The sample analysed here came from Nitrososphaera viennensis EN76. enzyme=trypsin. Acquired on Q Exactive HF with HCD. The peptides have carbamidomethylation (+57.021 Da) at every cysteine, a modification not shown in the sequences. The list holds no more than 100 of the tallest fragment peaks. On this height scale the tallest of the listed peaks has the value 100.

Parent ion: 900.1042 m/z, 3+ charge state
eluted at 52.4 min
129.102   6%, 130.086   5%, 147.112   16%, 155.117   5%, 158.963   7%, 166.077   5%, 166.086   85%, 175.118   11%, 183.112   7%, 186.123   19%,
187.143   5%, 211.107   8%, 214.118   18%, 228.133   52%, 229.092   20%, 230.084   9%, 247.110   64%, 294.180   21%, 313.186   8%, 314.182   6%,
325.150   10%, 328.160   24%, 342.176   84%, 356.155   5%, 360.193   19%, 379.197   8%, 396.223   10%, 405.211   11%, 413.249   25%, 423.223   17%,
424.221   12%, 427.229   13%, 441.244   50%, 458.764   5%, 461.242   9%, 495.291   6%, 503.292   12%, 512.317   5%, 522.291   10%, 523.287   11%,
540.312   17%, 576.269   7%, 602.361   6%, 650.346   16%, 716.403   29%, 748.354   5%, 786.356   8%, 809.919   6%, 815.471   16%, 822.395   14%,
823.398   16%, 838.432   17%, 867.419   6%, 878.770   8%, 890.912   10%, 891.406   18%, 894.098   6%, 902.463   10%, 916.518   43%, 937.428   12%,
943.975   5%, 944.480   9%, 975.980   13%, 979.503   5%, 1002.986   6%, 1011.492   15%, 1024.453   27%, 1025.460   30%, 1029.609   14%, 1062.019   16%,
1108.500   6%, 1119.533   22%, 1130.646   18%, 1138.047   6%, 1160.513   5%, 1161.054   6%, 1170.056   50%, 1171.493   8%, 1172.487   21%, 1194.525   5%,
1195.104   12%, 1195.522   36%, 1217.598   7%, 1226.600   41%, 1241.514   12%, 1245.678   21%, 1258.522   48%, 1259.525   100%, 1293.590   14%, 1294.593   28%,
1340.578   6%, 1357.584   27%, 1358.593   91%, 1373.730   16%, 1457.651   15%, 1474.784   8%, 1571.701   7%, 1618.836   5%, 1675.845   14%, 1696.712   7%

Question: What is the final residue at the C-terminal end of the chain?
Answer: That is arginine (R).

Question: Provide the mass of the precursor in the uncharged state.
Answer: 2697.291 Da [(m/z − 1.00728) × 3].

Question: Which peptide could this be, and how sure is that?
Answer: VM(ox)ITDTAM(ox)QGGSTQDTITVNVEAKR - firm

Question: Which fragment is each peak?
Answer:
175.12 → y1+
503.29 → y4+
602.36 → y5+
716.40 → y6+
815.47 → y7+
916.52 → y8+
458.76 → y8++
1029.61 → y9+
1130.65 → y10+
1245.68 → y11+
1373.73 → y12+
1474.78 → y13+
1618.84 → y15+
809.92 → y15++
1675.85 → y16+
838.43 → y16++
902.46 → y17++
975.98 → y18++
1011.49 → y19++
1062.02 → y20++
1119.53 → y21++
1170.06 → y22++
1226.60 → y23++
247.11 → b2+
360.19 → b3+
461.24 → b4+
576.27 → b5+
748.35 → b7+
943.98 → y18-CH4SO++
979.50 → y19-CH4SO++
1002.99 → y19-NH3++
1161.05 → y22-H2O++
1217.60 → y23-H2O++
183.11 → b2-CH4SO+
878.77 → parent-CH4SO+++
894.10 → parent-H2O+++
313.19 → internal-VNV
944.48 → y18-CH4SO++ isotope

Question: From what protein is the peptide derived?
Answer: Uncharacterized protein (NVIE_016740, A0A060HS03), residues 64 to 88.

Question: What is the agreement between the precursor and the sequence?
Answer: m/z (calc) = 900.1056; error = -1.5 ppm.

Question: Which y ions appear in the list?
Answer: y1, y4, y5, y6, y7, y8, y9, y10, y11, y12, y13, y15, y16, y17, y18, y19, y20, y21, y22 and y23.